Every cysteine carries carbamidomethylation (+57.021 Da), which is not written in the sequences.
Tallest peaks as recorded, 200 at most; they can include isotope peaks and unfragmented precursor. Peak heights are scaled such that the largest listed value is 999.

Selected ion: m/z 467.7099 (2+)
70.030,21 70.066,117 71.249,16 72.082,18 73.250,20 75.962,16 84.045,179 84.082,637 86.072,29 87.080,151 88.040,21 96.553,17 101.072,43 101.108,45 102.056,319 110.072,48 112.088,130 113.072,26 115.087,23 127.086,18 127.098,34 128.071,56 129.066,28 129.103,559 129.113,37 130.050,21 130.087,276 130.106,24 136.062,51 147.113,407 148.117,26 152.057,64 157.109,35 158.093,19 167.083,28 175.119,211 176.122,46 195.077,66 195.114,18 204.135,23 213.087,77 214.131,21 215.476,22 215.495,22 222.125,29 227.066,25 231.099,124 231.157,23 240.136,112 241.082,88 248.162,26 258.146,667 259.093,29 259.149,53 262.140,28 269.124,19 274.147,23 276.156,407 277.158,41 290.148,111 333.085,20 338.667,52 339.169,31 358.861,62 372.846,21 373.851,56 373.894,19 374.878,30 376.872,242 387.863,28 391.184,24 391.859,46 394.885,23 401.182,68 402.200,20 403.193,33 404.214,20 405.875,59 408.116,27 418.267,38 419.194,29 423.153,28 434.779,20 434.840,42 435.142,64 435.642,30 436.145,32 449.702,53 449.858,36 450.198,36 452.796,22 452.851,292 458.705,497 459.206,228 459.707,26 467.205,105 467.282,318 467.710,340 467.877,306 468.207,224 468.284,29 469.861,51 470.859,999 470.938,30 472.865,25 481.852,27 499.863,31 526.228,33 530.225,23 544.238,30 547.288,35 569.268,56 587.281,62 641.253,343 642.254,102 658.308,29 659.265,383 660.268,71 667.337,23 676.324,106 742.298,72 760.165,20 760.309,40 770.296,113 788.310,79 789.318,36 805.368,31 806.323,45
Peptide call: EEERDEK
P(correct): 99%
Calculated mass: 933.4040 Da | Precursor error: +1.4 ppm | Observed mass: 933.405 Da
Assigned peaks: 84.045 = imm E-H2O, 84.082 = imm K-NH3, 88.040 = imm D, 101.108 = imm K, 102.056 = a1, 112.088 = imm R-NH3, 129.103 = y1-H2O, 129.113 = imm R, 130.087 = y1-NH3, 147.113 = y1, 148.117 = y1 isotope, 231.099 = a2, 241.082 = b2-H2O, 258.146 = y2-H2O, 259.093 = b2, 259.149 = y2-H2O isotope, 274.147 = y4++, 276.156 = y2, 277.158 = y2 isotope, 338.667 = y5++, 339.169 = y5++ isotope, 391.184 = y3, 401.182 = int(ERD), 403.193 = y6++, 458.705 = parent-H2O++, 459.206 = parent-H2O++ isotope, 459.707 = parent-H2O++ 2nd isotope, 467.710 = parent++, 526.228 = b4-H2O, 530.225 = int(EERD), 544.238 = b4, 547.288 = y4, 641.253 = b5-H2O, 642.254 = b5-H2O isotope, 659.265 = b5, 660.268 = b5 isotope, 676.324 = y5, 760.309 = a6, 770.296 = b6-H2O, 788.310 = b6, 789.318 = b6 isotope, 805.368 = y6

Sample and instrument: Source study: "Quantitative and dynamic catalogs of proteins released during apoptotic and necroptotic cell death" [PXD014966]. Sample: Homo sapiens. Urea denaturation and sonication, DTT reduction, iodoacetamide alkylation, LysC/trypsin overnight digestion, C18 StageTip cleanup; label-free LC-MS/MS on Orbitrap instruments. The sample: time: 7 h; method: label-free. The digestion used trypsin. The fragments were produced by HCD.